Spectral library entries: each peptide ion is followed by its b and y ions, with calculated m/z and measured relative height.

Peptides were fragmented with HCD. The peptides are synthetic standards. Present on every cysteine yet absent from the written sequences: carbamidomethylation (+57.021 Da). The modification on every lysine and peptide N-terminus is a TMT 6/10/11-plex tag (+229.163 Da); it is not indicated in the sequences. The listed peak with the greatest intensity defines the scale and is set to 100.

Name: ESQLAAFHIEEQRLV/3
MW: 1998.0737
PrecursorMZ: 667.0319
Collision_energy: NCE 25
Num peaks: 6
512.283 67 y8²⁺
557.298 100 b8²⁺
613.840 67 b9²⁺
773.415 67 y6
886.499 67 y7
976.530 33 b7

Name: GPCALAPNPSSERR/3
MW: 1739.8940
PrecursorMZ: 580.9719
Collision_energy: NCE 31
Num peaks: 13
166.114 62 y2²⁺
175.119 25 y1
366.193 38 y6²⁺
471.741 100 y8²⁺
507.260 25 y9²⁺
615.312 62 b4
728.396 50 b5
731.379 25 y6
783.898 25 b13²⁺
799.433 88 b6
942.475 25 y8
1010.529 12 b8
1410.688 12 b12

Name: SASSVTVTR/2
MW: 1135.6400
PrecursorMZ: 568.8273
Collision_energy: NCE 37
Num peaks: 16
175.119 100 y1
276.167 9 y2
317.202 24 b1
375.235 5 y3
388.239 16 b2
475.271 19 b3
476.283 8 y4
562.303 48 b4
575.351 8 y5
661.372 55 b5
662.383 20 y6
749.415 21 y7
762.419 84 b6
820.452 31 y8
861.488 33 b7
962.536 28 b8

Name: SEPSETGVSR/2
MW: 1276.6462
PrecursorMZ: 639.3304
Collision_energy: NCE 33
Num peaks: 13
175.119 77 y1
262.151 12 y2
317.202 28 b1
418.241 19 y4
446.245 100 b2
519.289 54 y5
759.372 52 b5
832.416 96 y8
860.420 9 b6
917.441 28 b7
961.458 17 y9
1016.510 22 b8
1103.542 23 b9

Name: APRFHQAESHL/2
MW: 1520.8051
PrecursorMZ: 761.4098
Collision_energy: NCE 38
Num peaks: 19
269.161 100 y2
301.207 47 b1
356.193 38 y3
419.748 12 b5²⁺
483.777 16 b6²⁺
485.235 9 y4
519.296 22 b7²⁺
554.361 19 b3
556.273 13 y5
583.817 80 b8²⁺
611.310 7 y10²⁺
627.333 43 b9²⁺
695.862 63 b10²⁺
838.489 16 b5
966.547 17 b6
1037.584 12 b7
1166.627 41 b8
1221.612 31 y10
1253.659 26 b9

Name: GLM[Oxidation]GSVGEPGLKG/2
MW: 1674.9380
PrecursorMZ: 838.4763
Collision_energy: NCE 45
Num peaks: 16
287.192 58 b1
400.276 39 b2
433.297 35 y2
546.381 10 y3
547.311 3 b3
603.403 10 y4
691.365 4 b5
700.456 100 y5
790.433 1 b6
829.498 5 y6
847.455 2 b7
886.520 14 y7
976.497 2 b8
985.588 6 y8
1072.620 2 y9
1129.641 4 y10